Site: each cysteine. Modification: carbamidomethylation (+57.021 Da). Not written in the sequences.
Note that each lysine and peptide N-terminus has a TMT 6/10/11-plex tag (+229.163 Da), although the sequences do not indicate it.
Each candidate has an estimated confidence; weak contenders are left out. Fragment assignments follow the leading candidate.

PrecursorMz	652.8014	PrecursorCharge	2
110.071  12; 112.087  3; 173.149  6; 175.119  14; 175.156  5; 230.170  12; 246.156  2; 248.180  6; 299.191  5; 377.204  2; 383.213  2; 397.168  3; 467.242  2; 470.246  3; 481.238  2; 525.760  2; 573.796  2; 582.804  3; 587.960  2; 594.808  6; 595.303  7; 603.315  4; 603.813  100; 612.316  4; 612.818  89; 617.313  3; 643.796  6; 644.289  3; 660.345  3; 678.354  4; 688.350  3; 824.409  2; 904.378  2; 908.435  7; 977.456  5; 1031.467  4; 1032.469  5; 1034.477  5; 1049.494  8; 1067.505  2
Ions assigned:
175.119 y1+
246.156 y2+
383.213 y3+
470.246 y4+
617.313 y5+
688.350 y6+
908.435 y8+
397.168 b1+
824.409 b6-H3PO4+
904.378 b6-H2O+
481.238 b7-H3PO4++
603.813 parent-H3PO4++
643.796 parent-H2O++
644.289 parent-NH3++
110.071 immonium H
112.087 immonium R-NH3
230.170 intact tag
First choice: S[Phospho]GYAFSHAR (99%)
PTMs: phosphorylation on S1 | Molecular formula: C52[13C]4H83N15[15N]O18P | Theoretical neutral mass: 1303.5913 Da | Precursor mass error: -2.4 ppm | Share of listed intensity explained: 49% | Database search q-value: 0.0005 | Taxon: Danio rerio | Observed mass: 1303.588 Da

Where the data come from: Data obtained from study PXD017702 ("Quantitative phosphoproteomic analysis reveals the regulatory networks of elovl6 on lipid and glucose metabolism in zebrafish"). Origin (species): Danio rerio. The enzyme used for digestion was trypsin. The measurements used Q Exactive Plus as the mass spectrometer and HCD for fragmentation.